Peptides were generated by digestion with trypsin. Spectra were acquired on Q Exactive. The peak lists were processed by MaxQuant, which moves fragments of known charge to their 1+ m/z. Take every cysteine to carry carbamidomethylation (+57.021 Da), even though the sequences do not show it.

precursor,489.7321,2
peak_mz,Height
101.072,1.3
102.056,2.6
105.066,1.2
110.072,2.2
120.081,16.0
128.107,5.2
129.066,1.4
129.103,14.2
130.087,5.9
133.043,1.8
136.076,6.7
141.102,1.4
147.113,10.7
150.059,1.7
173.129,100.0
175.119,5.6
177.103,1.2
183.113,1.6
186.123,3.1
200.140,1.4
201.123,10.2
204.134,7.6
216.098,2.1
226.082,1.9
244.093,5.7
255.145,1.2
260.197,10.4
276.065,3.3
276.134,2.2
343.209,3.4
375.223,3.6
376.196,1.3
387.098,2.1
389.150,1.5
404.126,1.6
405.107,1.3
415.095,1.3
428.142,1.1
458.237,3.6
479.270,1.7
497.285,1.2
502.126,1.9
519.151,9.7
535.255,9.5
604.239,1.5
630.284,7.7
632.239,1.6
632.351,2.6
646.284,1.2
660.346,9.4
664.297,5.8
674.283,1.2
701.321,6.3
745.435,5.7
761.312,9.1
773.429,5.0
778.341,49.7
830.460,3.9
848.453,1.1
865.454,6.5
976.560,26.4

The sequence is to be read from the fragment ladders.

Given a precursor m/z of 489.7321 and a charge of 2+, the neutral mass equals 977.450 Da.

y ions, from the C-terminus, starting at water plus a proton (19.018):
y1 147.113: +128.095 = K
y2 260.197: +113.084 = L/I
y3 375.223: +115.026 = D
y4 535.255: +160.032 = C(+57.02)
y5 664.297: +129.042 = E
y6 778.341: +114.044 = N
From the last y ion to the intact peptide (MH+): 200.12 = a gap, perhaps L/I + S, or T + V

b ions: N-terminus first, starting mass one proton (1.007):
b2 201.123: +200.116 = a gap, perhaps L/I + S, or T + V
b ion 604.239: +403.116 = an open gap
From the final b ion to the whole peptide (MH+ minus water): 356.21 = an open gap

Result: [200.116]NECDLK, incomplete where a mass is shown. I and L are not distinguished.

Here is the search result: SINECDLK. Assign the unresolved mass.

- SI: calculated 200.116, observed 200.116
Peptide mass: 977.449 Da (calculated).

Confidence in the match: 99%
Explained peaks: a2 at 173.129, y6 at 778.341, y1-18 at 129.103, y1 at 147.113, y2 at 260.197, b2 at 201.123, internal NECD at 519.151, y4 at 535.255, y6-17 at 761.312, y1-17 at 130.087, y5 at 664.297, internal NE at 244.093, y3 at 375.223, internal CD at 276.065, imm(E) at 102.056, internal ECD-18 at 387.098, internal NE-28 at 216.098, internal NE-18 at 226.082, imm(C(cam)) at 133.043, b2-18 at 183.113, internal NEC at 404.126, b5 at 604.239, internal CDL at 389.150, internal ECD at 405.107, y5-18 at 646.284